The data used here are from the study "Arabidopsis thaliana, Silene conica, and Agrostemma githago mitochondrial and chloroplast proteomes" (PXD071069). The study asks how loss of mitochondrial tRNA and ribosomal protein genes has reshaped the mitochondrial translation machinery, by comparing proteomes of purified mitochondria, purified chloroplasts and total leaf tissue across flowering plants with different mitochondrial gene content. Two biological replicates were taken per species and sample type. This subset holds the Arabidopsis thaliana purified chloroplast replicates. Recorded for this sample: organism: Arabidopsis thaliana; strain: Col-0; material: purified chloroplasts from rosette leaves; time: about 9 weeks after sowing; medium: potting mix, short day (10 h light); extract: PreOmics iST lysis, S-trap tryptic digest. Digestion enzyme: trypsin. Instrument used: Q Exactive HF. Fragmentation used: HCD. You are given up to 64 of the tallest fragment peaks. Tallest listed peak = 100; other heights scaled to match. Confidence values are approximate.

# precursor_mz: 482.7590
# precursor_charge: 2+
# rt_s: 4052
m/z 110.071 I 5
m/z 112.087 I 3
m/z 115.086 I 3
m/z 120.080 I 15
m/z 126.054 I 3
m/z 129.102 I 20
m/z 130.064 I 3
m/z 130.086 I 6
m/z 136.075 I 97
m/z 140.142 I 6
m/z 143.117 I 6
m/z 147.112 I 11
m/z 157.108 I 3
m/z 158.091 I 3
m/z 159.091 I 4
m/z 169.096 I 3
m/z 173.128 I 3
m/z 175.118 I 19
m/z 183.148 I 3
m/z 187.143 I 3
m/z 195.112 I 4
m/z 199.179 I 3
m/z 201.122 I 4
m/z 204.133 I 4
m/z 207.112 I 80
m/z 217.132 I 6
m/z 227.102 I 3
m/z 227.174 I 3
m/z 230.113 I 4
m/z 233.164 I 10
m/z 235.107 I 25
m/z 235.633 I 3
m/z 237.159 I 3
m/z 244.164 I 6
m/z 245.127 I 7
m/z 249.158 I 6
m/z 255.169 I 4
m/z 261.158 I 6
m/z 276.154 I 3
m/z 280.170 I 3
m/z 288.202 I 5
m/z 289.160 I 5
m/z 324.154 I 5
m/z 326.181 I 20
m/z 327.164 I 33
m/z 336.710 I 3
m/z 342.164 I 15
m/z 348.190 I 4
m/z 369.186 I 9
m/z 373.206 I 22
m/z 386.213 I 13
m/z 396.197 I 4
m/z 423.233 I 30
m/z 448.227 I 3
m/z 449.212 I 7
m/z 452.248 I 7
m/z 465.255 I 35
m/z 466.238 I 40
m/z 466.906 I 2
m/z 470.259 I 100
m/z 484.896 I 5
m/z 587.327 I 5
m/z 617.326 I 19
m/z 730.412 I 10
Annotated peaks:
m/z 147.112: y1
m/z 276.154: y2
m/z 373.206: y3
m/z 470.259: y4
m/z 235.633: y4²⁺
m/z 617.326: y5
m/z 730.412: y6
m/z 235.107: b2
m/z 348.190: b3
m/z 129.102: y1-H2O
m/z 130.086: y1-NH3
m/z 452.248: y4-H2O
m/z 207.112: a2
m/z 195.112: int PP
m/z 217.132: int FP-CO
m/z 227.102: int PE
m/z 233.164: int LF-CO
m/z 245.127: int FP
m/z 261.158: int LF
m/z 324.154: int PPE
m/z 120.080: F immonium
m/z 136.075: Y immonium
Best candidate: AYLFPPEK
Estimated confidence: high, 99%
PTMs: none | Theoretical neutral mass: 963.5066 Da | Precursor error: -3.2 ppm | Backbone bonds with an ion: 6 of 7 | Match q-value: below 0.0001 | Residues the ladder does not order: A1-Y2